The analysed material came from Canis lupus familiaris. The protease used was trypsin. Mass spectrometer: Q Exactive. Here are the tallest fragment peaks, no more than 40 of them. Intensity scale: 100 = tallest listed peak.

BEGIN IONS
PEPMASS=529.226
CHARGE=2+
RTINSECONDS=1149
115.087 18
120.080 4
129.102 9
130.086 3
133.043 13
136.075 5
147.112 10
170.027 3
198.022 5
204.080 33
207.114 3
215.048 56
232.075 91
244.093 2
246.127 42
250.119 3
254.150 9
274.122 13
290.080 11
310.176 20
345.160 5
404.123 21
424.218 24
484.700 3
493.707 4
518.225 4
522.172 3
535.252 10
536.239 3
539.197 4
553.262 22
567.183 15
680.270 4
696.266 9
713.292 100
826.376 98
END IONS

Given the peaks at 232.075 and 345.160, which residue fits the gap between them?
The observed gap, 113.085, agrees with the residue mass of leucine or isoleucine (L/I), 113.084.

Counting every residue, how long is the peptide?
Number of residues: 8.

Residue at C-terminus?
K (lysine).

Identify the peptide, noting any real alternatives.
{"AC[+57.0215]IC[+57.0215]ENYK": "near certain, 99%"}

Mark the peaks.
129.102 is y1-H2O, 130.086 is y1-NH3, 133.043 is imm(C(cam)), 136.075 is imm(Y), 147.112 is y1, 204.080 is a2, 232.075 is b2, 244.093 is internal-EN, 246.127 is internal-C[+57.0215]I-CO, 274.122 is internal-C[+57.0215]I, 290.080 is internal-C[+57.0215]E, 310.176 is y2, 345.160 is b3, 404.123 is internal-C[+57.0215]EN, 424.218 is y3, 484.700 is y7-H2O^2, 493.707 is y7^2, 535.252 is y4-H2O, 536.239 is y4-NH3, 553.262 is y4, 567.183 is internal-C[+57.0215]ENY, 696.266 is y5-NH3, 713.292 is y5, 826.376 is y6